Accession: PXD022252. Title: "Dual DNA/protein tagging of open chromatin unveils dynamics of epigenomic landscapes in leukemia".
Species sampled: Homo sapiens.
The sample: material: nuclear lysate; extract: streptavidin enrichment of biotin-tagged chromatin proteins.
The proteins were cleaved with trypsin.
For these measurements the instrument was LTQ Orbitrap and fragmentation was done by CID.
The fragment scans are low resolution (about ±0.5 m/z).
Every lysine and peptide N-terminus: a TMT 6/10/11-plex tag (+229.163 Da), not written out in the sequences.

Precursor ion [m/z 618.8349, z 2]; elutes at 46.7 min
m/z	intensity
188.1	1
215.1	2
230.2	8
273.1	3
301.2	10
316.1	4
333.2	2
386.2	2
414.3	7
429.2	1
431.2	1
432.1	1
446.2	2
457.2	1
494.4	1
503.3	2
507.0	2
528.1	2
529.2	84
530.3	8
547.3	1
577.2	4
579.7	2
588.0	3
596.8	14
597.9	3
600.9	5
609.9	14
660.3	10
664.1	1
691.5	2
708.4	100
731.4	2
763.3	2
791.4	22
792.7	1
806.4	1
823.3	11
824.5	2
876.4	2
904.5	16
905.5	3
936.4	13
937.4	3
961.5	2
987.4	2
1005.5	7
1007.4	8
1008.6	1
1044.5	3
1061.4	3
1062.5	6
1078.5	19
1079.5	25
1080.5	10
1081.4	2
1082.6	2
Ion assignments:
333.2: y3 +TGR
446.2: y4 +L
577.2: y5 +M
708.4: y6 +M
823.3: y7 +D
936.4: y8 +L
301.2: b1 +A
414.3: b2 +L
529.2: b3 +D
660.3: b4 +M
791.4: b5 +M
904.5: b6 +L
1005.5: b7 +T
1062.5: b8 +G
316.1: y3-NH3
987.4: b7-H2O
1044.5: b8-H2O
273.1: a1
386.2: a2
609.9: p-H2O²⁺
530.3: b3 iso1
824.5: y7 iso1
905.5: b6 iso1
937.4: y8 iso1
Plausible peptides:
1. ALDMMLTGR (0.99)
Formula: C49[13C]4H94N13[15N]O15S2
Precursor error: -1.3 ppm
Explained intensity: 72%
Backbone bonds with an ion: 8 of 8
Protein's organism: Homo sapiens
Precursor neutral mass: 1235.655 Da
Order taken from the database: none